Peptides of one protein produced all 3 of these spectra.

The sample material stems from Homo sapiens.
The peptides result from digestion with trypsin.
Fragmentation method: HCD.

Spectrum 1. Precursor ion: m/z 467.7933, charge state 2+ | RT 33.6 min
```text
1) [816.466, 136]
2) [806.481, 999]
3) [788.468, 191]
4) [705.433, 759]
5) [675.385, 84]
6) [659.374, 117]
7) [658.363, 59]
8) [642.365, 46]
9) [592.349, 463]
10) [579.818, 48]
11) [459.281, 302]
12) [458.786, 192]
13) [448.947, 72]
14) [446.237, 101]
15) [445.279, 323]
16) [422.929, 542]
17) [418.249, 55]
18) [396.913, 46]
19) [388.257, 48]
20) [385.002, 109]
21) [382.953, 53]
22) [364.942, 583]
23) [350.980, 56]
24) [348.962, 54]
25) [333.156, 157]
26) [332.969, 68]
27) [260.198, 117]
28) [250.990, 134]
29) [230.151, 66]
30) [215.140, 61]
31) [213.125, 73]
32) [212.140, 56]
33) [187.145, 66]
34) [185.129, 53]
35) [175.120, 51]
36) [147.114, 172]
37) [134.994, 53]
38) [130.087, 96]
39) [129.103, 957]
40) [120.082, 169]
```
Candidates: {"KTLFGQLK": 0.99}
Annotated peaks: imm F = 120.082 | y1-H2O = 129.103 | y1-NH3 = 130.087 | y1 = 147.114 | int. TL-CO = 187.145 | b2-H2O = 212.140 | b2-NH3 = 213.125 | int. TL = 215.140 | b2 = 230.151 | y2 = 260.198 | int. FGQ = 333.156 | y3 = 388.257 | y4 = 445.279 | parent-H2O 2+ = 458.786 | parent-NH3 2+ = 459.281 | y5 = 592.349 | b6-NH3 = 658.363 | b6 = 675.385 | y6 = 705.433 | b7 = 788.468 | y7 = 806.481

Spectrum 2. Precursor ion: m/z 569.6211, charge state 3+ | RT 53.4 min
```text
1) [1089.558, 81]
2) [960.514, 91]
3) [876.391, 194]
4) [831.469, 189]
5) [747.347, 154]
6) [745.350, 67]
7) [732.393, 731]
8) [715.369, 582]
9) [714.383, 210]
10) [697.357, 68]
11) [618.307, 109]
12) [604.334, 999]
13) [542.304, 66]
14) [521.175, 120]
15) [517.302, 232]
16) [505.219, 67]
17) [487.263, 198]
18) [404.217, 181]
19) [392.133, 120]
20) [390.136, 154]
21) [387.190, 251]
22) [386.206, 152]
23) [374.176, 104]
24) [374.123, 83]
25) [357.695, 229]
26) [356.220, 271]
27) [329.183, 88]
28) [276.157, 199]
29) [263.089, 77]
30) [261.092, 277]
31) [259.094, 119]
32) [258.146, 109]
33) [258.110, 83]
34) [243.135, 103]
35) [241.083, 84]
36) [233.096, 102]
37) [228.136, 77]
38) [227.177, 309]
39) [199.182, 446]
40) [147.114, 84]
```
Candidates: {"LLEMMEEVQSLQEK": 0.99}
Annotated peaks: y1 = 147.114 | a2 = 199.182 | b2 = 227.177 | int. VQ = 228.136 | int. EM-CO = 233.096 | int. EE-H2O = 241.083 | int. LE = 243.135 | int. QE = 258.110 | y2-H2O = 258.146 | int. EE = 259.094 | int. EM = 261.092 | int. MM = 263.089 | y2 = 276.157 | int. QSL = 329.183 | b3 = 356.220 | y6-H2O 2+ = 357.695 | int. EMM-H2O = 374.123 | int. LEM = 374.176 | y3-H2O = 386.206 | y3-NH3 = 387.190 | int. MEE = 390.136 | int. EMM = 392.133 | y3 = 404.217 | b4 = 487.263 | int. LEMM = 505.219 | y4 = 517.302 | int. EMME = 521.175 | y5 = 604.334 | b5 = 618.307 | y6-H2O = 714.383 | y6-NH3 = 715.369 | y6 = 732.393 | b6 = 747.347 | y7 = 831.469 | b7 = 876.391 | y8 = 960.514 | y9 = 1089.558

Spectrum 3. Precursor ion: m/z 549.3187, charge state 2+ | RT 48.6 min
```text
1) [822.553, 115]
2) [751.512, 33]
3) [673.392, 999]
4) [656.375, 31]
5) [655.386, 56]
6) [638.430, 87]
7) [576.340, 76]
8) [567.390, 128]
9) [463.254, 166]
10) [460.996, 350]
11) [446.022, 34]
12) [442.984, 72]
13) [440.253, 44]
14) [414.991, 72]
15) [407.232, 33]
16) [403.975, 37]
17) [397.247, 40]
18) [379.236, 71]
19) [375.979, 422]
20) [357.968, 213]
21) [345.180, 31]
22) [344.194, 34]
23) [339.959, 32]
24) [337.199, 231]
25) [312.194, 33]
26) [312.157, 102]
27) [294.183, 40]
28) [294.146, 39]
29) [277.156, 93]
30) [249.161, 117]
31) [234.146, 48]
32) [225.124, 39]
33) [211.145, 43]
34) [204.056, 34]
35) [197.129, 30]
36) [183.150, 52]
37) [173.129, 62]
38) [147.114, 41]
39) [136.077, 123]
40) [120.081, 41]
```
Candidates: {"[-17.0265]-QLSLPLTQSK": 0.99}
Annotated peaks: y1 = 147.114 | int. LP-CO = 183.150 | a2 = 197.129 | int. LP = 211.145 | b2 = 225.124 | y2 = 234.146 | b3-H2O = 294.146 | int. PLT-H2O = 294.183 | b3 = 312.157 | int. PLT = 312.194 | y6 2+ = 337.199 | y3-H2O = 344.194 | y3-NH3 = 345.180 | b4-H2O = 407.232 | int. PLTQ = 440.253 | y4 = 463.254 | y5 = 576.340 | y6-H2O = 655.386 | y6 = 673.392

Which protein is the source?
Myotubularin-related protein 12 (MTMR12, Q9C0I1).

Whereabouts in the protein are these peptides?
KTLFGQLK (126-133), QLSLPLTQSK (562-571), LLEMMEEVQSLQEK (664-677).

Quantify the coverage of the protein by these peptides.
Covered: 32 of 747 residues = 4%.